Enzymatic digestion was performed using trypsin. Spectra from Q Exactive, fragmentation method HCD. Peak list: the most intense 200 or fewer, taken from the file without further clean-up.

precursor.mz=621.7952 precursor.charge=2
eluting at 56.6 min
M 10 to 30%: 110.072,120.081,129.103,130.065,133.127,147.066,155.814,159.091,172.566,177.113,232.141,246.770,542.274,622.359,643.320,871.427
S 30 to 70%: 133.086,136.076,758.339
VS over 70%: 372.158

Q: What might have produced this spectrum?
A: (pyro)-QIM(ox)LDTFYGR
Reliability: 99%

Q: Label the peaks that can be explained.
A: 232.141 is y2, 542.274 is y4, 643.320 is y5, 758.339 is y6, 871.427 is y7, 372.158 is b3, 120.081 is imm(F), 136.076 is imm(Y)

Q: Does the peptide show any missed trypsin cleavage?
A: None present.